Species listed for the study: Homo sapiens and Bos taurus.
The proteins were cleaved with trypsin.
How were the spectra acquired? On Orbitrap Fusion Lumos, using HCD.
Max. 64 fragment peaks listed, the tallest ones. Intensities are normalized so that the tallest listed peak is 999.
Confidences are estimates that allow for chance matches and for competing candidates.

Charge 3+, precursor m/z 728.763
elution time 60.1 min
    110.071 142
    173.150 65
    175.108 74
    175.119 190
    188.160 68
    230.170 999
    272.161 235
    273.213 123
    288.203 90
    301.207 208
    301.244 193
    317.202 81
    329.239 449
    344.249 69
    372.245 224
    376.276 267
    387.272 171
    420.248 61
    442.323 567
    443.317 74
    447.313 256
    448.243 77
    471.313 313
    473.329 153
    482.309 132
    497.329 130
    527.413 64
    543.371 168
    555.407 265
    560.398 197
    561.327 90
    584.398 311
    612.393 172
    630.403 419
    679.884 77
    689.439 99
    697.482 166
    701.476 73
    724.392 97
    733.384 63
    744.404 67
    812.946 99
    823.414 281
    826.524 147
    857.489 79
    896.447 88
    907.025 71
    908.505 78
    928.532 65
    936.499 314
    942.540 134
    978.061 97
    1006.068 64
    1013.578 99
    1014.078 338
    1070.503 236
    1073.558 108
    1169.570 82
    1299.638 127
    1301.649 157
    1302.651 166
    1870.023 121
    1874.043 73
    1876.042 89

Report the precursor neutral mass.
The calculation (m/z − 1.00728) × 3 returns 2183.267 Da.

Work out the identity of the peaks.
y(1) +K[+229.1629] = 376.276, y(2) +A = 447.313, y(3) +I = 560.398, y(4) +E = 689.439, y(9) 2+ = 679.884, y(10) 2+ +E = 744.404, y(12) 2+ +LL = 857.489, y(13) 2+ +V = 907.025, y(14) 2+ +A = 942.540, b(1) +[+229.1629]-A = 301.207, b(2) +A = 372.245, b(3) +V = 471.313, b(4) +L = 584.398, b(5) +L = 697.482, b(6) +E = 826.524, b(12) 2+ = 812.946, y(3)-NH3 = 543.371, y(6)-NH3 = 928.532, a(1) = 273.213, a(2) = 344.249, a(3) = 443.317, cleaved tag = 230.170

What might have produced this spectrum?
[+229.1629]-AAVLLEQERQQEIAK[+229.1629] (confidence 99%)